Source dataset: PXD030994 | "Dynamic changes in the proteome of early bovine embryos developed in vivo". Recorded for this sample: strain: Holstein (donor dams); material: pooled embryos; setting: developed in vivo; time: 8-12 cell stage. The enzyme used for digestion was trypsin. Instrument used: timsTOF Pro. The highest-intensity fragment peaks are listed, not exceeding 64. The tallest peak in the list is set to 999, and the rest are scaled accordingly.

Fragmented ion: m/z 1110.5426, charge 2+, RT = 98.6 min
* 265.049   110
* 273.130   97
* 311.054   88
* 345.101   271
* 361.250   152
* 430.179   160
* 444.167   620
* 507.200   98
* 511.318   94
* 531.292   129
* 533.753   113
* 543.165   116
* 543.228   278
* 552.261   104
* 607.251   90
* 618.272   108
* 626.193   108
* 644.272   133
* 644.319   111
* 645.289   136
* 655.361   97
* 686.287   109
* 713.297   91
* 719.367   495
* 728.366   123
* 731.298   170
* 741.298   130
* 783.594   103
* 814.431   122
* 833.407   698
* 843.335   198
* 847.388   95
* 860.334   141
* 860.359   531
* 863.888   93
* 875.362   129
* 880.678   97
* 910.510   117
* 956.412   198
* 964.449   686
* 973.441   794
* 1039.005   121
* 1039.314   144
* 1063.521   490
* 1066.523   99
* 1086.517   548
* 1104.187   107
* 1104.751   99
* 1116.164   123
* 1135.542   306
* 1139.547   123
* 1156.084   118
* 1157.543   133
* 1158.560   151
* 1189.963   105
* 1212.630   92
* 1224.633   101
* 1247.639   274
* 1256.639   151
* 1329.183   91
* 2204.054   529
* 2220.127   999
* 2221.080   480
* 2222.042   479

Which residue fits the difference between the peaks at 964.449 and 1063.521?
The gap comes to 99.072. The residue that fits is valine (V), residue mass 99.068.

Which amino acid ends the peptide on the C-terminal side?
Lysine, written K.

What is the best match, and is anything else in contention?
  NDDVVTSELLAVMNGDWTLK, 99%

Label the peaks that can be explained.
345.101 [b3], 444.167 [b4], 713.297 [b7-H2O], 719.367 [y6], 833.407 [y7], 843.335 [b8-NH3], 860.359 [b8], 956.412 [b9-NH3], 964.449 [y8], 973.441 [b9], 1063.521 [y9], 1086.517 [b10], 1139.547 [b11-H2O], 1247.639 [y11], 1256.639 [b12]

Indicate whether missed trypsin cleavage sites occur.
None.

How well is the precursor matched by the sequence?
theoretical_mz=1110.5463; error=-3.3 ppm.

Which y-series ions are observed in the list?
y6, y7, y8, y9 and y11.

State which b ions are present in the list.
b3, b4, b8, b9, b10 and b12.